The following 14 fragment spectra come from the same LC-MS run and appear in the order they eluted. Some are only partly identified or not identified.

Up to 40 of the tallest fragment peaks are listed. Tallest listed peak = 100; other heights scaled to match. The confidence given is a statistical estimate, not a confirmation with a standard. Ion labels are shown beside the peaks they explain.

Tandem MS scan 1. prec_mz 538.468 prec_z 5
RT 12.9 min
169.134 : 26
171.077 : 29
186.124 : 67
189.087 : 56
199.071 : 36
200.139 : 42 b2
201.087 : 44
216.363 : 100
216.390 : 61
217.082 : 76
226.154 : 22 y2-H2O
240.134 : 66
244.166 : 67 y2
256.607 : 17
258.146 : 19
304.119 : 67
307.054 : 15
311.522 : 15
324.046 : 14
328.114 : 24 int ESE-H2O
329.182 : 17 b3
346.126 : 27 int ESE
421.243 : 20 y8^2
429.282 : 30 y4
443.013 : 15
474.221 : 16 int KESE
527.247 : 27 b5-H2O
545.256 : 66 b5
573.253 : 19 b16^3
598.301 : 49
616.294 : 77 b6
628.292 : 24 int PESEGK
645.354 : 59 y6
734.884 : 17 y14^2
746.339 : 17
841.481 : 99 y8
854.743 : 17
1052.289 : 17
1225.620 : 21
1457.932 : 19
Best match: AKESEAESEEKPESEGKPVSEGKPK picked at isotope +2
ID confidence: very likely, 90%
Calculated monoisotopic mass: 2685.2981 Da | Explained intensity: 43% | Cleavages seen: 10 of 24 | From protein: Transcription elongation factor A protein-like 4 (TCEAL4, A0AAA9TRF8) | Residues whose order the peaks leave open: A1-K2, S4-E5, E7-K11, P12-G16, P18-V19, S20-E21, G22-K23, P24-K25

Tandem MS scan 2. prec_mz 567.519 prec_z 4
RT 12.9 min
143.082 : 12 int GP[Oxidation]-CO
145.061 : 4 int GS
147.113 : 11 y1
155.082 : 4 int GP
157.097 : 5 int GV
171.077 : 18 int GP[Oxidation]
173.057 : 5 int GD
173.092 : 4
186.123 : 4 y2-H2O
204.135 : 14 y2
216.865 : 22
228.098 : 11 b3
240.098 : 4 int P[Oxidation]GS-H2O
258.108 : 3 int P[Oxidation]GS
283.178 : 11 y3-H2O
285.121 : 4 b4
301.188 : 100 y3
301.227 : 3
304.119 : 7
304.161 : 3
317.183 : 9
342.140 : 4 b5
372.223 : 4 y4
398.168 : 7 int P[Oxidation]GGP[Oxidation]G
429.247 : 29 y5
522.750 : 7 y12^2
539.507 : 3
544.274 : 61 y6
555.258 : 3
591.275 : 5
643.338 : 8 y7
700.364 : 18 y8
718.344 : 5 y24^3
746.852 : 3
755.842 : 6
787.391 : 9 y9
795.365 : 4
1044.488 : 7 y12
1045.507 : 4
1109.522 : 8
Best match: GGP[Oxidation]GGP[Oxidation]GPKGDKGEP[Oxidation]GSSGVDGAPGK
ID confidence: likely, 65%

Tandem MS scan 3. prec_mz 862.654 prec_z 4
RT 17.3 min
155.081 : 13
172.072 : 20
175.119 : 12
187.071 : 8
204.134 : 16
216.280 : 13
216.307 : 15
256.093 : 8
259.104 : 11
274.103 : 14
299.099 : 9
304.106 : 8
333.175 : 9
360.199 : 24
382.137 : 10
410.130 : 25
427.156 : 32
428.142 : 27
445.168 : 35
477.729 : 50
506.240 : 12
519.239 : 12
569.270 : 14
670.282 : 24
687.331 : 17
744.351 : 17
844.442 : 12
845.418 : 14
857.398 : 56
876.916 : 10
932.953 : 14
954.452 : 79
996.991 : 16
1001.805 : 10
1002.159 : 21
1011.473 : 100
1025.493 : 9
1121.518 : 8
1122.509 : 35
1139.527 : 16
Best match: no confident match

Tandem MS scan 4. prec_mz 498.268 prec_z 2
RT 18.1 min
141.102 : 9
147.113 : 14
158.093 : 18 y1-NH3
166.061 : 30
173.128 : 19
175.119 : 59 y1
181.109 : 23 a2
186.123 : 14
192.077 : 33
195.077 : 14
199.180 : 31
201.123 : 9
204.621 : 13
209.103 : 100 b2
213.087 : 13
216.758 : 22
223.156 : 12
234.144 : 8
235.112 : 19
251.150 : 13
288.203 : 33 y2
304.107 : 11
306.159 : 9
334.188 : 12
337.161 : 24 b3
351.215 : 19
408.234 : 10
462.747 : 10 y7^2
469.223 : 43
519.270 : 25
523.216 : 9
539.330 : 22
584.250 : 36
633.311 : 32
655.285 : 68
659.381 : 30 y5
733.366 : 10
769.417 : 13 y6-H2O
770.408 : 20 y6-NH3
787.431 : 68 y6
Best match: AHQLEELR
ID confidence: near certain, 99%
Calculated monoisotopic mass: 994.5196 Da | Explained intensity: 41% | Cleavages seen: 5 of 7 | From protein: Chromogranin-A (CHGA, P05059) | Residues whose order the peaks leave open: L4-E6

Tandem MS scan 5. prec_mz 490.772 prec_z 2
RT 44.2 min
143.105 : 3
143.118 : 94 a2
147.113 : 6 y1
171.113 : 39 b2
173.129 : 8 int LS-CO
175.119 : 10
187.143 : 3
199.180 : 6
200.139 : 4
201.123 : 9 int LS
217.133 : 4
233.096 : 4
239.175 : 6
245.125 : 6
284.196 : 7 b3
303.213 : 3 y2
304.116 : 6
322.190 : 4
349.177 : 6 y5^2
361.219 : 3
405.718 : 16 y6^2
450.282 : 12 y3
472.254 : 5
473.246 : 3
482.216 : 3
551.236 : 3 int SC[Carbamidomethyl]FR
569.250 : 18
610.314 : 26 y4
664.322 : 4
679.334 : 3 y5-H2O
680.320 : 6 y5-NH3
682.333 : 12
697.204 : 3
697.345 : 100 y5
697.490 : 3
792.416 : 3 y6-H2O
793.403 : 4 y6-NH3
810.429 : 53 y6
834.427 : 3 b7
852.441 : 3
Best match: GLLSC[Carbamidomethyl]FRK
ID confidence: near certain, 99%
Calculated monoisotopic mass: 979.5273 Da | Explained intensity: 78% | Cleavages seen: 6 of 7 | Residues whose order the peaks leave open: G1-L2

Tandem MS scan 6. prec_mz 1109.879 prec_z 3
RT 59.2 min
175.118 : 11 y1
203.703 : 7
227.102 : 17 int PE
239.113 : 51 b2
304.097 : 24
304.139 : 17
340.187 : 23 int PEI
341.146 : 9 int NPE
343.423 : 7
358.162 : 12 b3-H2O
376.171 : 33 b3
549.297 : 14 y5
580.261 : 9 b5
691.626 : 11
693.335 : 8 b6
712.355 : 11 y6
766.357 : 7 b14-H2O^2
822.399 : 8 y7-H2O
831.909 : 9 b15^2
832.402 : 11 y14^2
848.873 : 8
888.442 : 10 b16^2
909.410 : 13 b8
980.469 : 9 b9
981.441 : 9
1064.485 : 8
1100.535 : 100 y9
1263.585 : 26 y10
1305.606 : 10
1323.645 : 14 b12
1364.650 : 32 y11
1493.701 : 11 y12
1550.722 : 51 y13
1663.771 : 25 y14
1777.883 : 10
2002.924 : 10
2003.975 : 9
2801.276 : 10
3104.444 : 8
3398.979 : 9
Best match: THHGFLTDATKNPEIIGETYPYQYSSSIR picked at isotope +2
ID confidence: near certain, 99%
Calculated monoisotopic mass: 3324.6051 Da | Explained intensity: 77% | Cleavages seen: 16 of 28 | From protein: FRAS1-related extracellular matrix protein 2 (FREM2, F1MFH3) | Residues whose order the peaks leave open: T1-H2, G4-F5, T7-D8, T10-N12, P13-I15, P21-Q23, S25-I28

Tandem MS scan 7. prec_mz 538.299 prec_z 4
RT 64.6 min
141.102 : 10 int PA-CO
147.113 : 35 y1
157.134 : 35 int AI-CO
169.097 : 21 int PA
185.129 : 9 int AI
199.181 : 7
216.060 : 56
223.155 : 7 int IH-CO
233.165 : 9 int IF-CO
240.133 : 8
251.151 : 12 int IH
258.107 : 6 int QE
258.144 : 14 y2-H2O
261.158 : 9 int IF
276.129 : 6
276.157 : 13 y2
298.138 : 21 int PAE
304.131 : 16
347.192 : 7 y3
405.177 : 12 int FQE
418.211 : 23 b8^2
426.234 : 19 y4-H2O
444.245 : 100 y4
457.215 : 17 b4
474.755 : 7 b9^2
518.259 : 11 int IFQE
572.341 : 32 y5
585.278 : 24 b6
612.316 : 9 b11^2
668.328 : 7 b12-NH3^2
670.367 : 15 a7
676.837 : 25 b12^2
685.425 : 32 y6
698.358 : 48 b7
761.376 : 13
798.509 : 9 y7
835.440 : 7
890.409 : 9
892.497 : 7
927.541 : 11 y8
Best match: QGRN[Deamidated]GAIHIFQEIIKPAEK
ID confidence: very likely, 95%
Calculated monoisotopic mass: 2149.1644 Da | Explained intensity: 83% | Cleavages seen: 13 of 18 | Residues whose order the peaks leave open: Q1-N4, G5-A6, F10-Q11

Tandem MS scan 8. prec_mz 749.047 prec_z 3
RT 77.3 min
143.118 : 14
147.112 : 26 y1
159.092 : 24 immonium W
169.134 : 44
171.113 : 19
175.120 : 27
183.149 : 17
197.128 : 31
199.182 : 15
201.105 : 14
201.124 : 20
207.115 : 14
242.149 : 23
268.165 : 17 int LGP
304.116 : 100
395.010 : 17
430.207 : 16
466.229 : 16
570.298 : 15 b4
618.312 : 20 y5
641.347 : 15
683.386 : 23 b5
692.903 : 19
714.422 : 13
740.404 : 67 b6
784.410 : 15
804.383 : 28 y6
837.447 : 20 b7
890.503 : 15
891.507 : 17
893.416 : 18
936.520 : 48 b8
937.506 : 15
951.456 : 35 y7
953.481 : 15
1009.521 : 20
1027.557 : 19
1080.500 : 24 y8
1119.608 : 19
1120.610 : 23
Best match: [Carbamidomethyl]-VREQLGPVTQEFWDNLEK
ID confidence: toss-up, 60%
Competing matches: VRE[Carbamidomethyl]QLGPVTQEFWDNLEK - long shot, 10%
Positional isomers that this scan does not fully resolve.

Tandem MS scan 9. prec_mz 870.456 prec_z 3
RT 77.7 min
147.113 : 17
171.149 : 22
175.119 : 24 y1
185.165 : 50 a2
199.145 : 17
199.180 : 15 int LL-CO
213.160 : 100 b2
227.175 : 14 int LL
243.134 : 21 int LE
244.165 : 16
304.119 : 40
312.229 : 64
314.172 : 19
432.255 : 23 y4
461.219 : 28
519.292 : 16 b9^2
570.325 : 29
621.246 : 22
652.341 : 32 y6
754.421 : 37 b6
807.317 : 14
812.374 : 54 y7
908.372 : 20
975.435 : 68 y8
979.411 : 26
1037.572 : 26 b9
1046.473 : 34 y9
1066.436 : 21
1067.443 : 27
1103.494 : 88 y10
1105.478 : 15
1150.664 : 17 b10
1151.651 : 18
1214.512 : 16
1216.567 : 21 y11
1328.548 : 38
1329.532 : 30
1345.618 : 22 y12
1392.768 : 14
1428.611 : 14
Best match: VLREQQPSVLLELGAYC[Carbamidomethyl]GYSAVR picked at isotope +1
ID confidence: near certain, 99%
Calculated monoisotopic mass: 2607.3479 Da | Explained intensity: 56% | Cleavages seen: 13 of 22 | From protein: Catechol O-methyltransferase (COMT, A7MBI7) | Residues whose order the peaks leave open: V1-L2, R3-Q6, P7-V9, G18-Y19, S20-V22

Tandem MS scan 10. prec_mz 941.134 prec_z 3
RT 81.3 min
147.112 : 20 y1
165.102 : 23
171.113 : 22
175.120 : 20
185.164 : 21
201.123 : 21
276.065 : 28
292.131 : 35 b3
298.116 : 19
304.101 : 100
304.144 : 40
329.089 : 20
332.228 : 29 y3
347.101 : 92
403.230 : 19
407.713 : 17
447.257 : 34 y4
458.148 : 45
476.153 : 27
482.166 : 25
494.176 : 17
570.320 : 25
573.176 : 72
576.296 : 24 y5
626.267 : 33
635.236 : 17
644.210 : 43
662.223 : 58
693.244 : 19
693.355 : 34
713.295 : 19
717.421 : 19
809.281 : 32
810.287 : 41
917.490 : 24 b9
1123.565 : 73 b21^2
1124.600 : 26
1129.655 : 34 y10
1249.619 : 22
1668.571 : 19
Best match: SGFEPASLKEEMGEEAIVELVEN[Deamidated]GKK
ID confidence: very likely, 90%
Calculated monoisotopic mass: 2820.3739 Da | Explained intensity: 21% | Cleavages seen: 7 of 25 | From protein: Myosin-9 (MYH9, F1MQ37) | Residues whose order the peaks leave open: S1-F3, E4-K9, E10-A16, I17-V21, G24-K25

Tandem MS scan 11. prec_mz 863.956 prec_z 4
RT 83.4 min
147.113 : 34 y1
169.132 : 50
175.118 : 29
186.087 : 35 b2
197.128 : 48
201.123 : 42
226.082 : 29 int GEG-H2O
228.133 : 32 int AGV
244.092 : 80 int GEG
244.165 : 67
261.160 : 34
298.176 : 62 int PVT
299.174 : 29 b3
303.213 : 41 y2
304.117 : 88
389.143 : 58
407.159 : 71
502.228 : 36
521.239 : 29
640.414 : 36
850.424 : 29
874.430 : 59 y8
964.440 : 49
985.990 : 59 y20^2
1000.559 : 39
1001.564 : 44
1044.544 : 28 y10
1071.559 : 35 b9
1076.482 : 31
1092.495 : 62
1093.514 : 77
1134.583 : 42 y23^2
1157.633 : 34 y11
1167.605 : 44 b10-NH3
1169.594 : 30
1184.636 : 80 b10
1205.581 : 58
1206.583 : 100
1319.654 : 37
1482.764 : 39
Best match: QGLYDRLPQLPVTP[Oxidation]GMEGAGVVIAVGEGVNDRK picked at isotope +1
ID confidence: likely, 80%
Competing matches: QGLYDRLPQLPVTPGM[Oxidation]EGAGVVIAVGEGVNDRK picked at isotope +1 - long shot, 10%
Positional isomers that this scan does not fully resolve.
From protein: Synaptic vesicle membrane protein VAT-1 homolog (VAT1, F1MUP9)

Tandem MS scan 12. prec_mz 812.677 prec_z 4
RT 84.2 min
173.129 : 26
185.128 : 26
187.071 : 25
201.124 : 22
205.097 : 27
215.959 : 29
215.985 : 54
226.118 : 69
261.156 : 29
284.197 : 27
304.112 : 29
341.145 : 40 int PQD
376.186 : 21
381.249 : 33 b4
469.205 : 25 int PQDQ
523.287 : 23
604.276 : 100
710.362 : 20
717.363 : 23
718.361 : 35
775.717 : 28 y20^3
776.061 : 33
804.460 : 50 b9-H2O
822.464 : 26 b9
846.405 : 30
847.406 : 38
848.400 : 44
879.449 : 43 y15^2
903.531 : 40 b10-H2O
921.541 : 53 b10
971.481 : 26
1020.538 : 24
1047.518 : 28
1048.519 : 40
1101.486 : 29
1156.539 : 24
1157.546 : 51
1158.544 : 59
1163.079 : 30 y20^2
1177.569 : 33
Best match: LPAVPTVGSVPQDQVSNMSITERLEHALEK picked at isotope +2
ID confidence: toss-up, 60%

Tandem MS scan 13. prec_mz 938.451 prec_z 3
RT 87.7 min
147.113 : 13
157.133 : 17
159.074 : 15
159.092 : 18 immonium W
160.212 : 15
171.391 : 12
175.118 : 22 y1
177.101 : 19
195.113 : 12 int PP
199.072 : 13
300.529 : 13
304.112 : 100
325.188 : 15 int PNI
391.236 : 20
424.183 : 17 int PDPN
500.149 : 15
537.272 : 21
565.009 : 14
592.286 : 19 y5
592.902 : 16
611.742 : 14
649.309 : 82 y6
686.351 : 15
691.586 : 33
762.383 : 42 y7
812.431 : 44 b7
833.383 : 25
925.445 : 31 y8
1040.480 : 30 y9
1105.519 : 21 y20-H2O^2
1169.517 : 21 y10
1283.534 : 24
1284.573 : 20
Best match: FKPDPNIPPAFSAFNEDYIGSGWSR picked at isotope +1
ID confidence: very likely, 90%
Calculated monoisotopic mass: 2811.3293 Da | Explained intensity: 46% | Cleavages seen: 8 of 24 | From protein: Nuclease EXOG, mitochondrial (EXOG, E1BAZ9) | Residues whose order the peaks leave open: F1-I7, P8-N15, S21-S24

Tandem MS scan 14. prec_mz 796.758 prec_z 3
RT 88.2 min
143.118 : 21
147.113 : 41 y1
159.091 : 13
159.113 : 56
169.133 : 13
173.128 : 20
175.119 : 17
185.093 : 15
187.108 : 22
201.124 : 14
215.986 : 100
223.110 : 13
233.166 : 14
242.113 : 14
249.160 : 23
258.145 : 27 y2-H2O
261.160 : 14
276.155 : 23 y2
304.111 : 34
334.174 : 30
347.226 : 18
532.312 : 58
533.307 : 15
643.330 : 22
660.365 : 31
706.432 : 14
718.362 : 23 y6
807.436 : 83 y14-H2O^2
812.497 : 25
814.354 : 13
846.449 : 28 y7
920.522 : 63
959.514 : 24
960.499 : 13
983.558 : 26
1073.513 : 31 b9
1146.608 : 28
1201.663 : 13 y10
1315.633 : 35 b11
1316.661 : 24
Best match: ERVEELTTDLEILKAEIEEK picked at isotope +1
ID confidence: very likely, 90%
Calculated monoisotopic mass: 2386.2479 Da | Explained intensity: 27% | Cleavages seen: 7 of 19 | From protein: Dynactin subunit 1 (DCTN1, A0A3Q1LJA4) | Residues whose order the peaks leave open: E1-D9, A15-E18

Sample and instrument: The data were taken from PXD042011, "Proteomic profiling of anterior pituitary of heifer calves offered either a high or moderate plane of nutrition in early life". Source organism: Bos taurus. Experimental condition: material: anterior pituitary; time: 21 weeks of age. Digestion: trypsin. Setup: Q Exactive HF, HCD.